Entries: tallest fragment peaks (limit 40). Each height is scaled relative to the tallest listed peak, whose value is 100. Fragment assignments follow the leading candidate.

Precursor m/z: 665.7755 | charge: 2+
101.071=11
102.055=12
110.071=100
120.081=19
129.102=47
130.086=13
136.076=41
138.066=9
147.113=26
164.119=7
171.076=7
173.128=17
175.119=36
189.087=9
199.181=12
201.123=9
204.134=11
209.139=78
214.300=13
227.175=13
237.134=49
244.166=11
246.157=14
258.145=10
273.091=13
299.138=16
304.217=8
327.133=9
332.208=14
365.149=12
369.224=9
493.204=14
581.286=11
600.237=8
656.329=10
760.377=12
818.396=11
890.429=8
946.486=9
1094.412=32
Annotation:
  147.113 y1+ +K
  600.237 y4+ +C(+58.01)YE
  1094.412 y8+
  237.134 b2+ +HV
  129.102 y1-H2O+
  130.086 y1-NH3+
  258.145 y2-H2O+
  332.208 b3-H2O+
  209.139 a2+
  102.055 immonium E
  110.071 immonium H
  136.076 immonium Y
Best hit: HVLC(+58.01)GYC(+58.01)YEK
How sure: highly likely
Molecular formula: C58H83N13O19S2; Error: -0.4 ppm; Intensity explained: 56%; Bond coverage: 3 of 9; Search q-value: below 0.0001; Observed mass: 1329.536 Da; Residues the ladder does not order: H1-V2, L3-Y6, C7-E9

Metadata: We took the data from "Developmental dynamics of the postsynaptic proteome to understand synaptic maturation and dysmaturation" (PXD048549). The study covers Callithrix jacchus and Mus musculus. Recorded for this sample: health: normal; time: adult; extract: postsynaptic density fraction. The proteins had been digested by trypsin. The peptide ions were fragmented by HCD; the mass spectrometer was Q Exactive HF-X.